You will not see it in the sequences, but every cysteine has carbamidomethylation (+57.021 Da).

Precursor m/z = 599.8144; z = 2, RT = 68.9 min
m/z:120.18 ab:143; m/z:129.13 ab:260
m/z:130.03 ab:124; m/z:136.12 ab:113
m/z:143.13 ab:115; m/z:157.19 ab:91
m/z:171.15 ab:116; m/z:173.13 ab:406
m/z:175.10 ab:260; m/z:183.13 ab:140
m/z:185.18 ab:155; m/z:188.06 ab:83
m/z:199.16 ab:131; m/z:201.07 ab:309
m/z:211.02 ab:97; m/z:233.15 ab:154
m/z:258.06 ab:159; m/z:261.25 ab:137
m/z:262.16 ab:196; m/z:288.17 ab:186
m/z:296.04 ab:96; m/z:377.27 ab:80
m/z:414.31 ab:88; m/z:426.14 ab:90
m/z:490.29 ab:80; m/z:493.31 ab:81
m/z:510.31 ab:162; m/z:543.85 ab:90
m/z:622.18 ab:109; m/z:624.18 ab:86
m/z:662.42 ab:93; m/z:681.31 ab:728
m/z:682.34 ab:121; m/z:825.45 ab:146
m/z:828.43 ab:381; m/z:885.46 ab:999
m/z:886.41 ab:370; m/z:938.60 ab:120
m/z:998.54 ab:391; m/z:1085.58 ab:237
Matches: {"LSLGFGNSTFR": "99%"}
Elemental formula: C54H83N15O16; Bonds covered: 7 of 10; Protein: ATP phosphoribosyltransferase (hisG, A0QZX1); Residues: 87-97; Organism: Mycolicibacterium smegmatis; Residues whose order the peaks leave open: G6-N7, S8-F10
Identified fragments:
m/z:120.18 ab:143 assignment:imm(F); m/z:129.13 ab:260 assignment:?
m/z:130.03 ab:124 assignment:?; m/z:136.12 ab:113 assignment:?
m/z:143.13 ab:115 assignment:?; m/z:157.19 ab:91 assignment:y1-18
m/z:171.15 ab:116 assignment:?; m/z:173.13 ab:406 assignment:a2
m/z:175.10 ab:260 assignment:y1; m/z:183.13 ab:140 assignment:b2-18
m/z:185.18 ab:155 assignment:?; m/z:188.06 ab:83 assignment:?
m/z:199.16 ab:131 assignment:?; m/z:201.07 ab:309 assignment:b2
m/z:211.02 ab:97 assignment:?; m/z:233.15 ab:154 assignment:?
m/z:258.06 ab:159 assignment:?; m/z:261.25 ab:137 assignment:?
m/z:262.16 ab:196 assignment:?; m/z:288.17 ab:186 assignment:?
m/z:296.04 ab:96 assignment:?; m/z:377.27 ab:80 assignment:?
m/z:414.31 ab:88 assignment:?; m/z:426.14 ab:90 assignment:?
m/z:490.29 ab:80 assignment:a5; m/z:493.31 ab:81 assignment:y4-17
m/z:510.31 ab:162 assignment:y4; m/z:543.85 ab:90 assignment:?
m/z:622.18 ab:109 assignment:?; m/z:624.18 ab:86 assignment:?
m/z:662.42 ab:93 assignment:?; m/z:681.31 ab:728 assignment:y6
m/z:682.34 ab:121 assignment:y6 iso1; m/z:825.45 ab:146 assignment:?
m/z:828.43 ab:381 assignment:y7; m/z:885.46 ab:999 assignment:y8
m/z:886.41 ab:370 assignment:y8 iso1; m/z:938.60 ab:120 assignment:?
m/z:998.54 ab:391 assignment:y9; m/z:1085.58 ab:237 assignment:y10

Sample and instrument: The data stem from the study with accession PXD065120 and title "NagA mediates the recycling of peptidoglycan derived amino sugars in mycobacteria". The sample was taken from Mycolicibacterium smegmatis. Protein cleavage by trypsin. Acquisition was done on Orbitrap Fusion. Fragment masses are of low resolution, good to about 0.5 m/z.